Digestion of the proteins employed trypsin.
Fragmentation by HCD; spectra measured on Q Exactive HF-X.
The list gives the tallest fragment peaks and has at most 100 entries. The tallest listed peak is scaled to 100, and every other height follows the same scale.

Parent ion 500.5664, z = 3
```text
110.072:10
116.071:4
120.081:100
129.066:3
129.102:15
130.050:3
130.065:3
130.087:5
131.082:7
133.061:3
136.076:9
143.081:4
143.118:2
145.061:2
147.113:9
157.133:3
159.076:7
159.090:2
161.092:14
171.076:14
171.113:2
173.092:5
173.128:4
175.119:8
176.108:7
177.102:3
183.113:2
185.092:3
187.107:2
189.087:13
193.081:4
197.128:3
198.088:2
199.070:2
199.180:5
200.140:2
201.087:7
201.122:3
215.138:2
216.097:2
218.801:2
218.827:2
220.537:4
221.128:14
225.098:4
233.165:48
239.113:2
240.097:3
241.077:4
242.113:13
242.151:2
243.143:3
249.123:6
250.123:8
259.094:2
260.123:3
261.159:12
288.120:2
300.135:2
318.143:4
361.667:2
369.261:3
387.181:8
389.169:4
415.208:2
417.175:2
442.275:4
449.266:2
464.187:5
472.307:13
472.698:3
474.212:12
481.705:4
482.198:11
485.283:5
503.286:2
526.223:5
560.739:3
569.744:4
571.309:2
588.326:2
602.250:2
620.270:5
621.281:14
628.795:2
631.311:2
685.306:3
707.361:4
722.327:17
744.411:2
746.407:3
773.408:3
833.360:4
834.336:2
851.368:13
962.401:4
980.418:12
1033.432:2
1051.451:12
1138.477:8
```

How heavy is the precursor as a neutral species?
By the relation M = (m/z − 1.00728) × 3, M is 1498.677 Da.

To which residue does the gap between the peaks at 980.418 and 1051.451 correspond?
Observed difference: 71.033. Matching residue: alanine (A). Residue mass: 71.037.

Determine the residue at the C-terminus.
K, lysine.

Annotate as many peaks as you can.
120.081 Imm-F | 233.165 a2 | 722.327 y6 | 129.102 y1-H2O | 171.076 int(TS-H2O) | 221.128 int(FT-CO) | 621.281 y5 | 161.092 int(TS-CO) | 189.087 int(TS) | 851.368 y7 | 242.113 int(TSA-H2O) | 1051.451 y9 | 261.159 b2 | 980.418 y8 | 474.212 y4 | 482.198 y8-NH3 2+ | 110.072 Imm-H | 147.113 y1 | 387.181 y3 | 1138.477 y10 | 250.123 y2 | 159.076 int(SA) | 201.087 int(AE) | 131.082 int(SA-CO) | 249.123 int(FT) | 620.270 y11 2+ | 130.087 y1-NH3 | 173.092 int(AE-CO) | 526.223 y9 2+ | 241.077 int(HC) | 481.705 y8-H2O 2+ | 569.744 y10 2+ | 962.401 y8-H2O | 833.360 y7-H2O | 389.169 int(TSAE) | 225.098 int(SH) | 560.739 y10-H2O 2+ | 260.123 int(TSA) | 361.667 y6 2+ | 1033.432 y9-H2O | 288.120 int(SAE) | 259.094 int(EE) | 631.311 b6-H2O | 834.336 y7-NH3

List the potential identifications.
1. LFTSAEETFSHCK - 99%

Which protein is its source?
Protein arginine N-methyltransferase 3 (PRMT3, O60678), residues 56 to 68.

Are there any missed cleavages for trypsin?
It has none.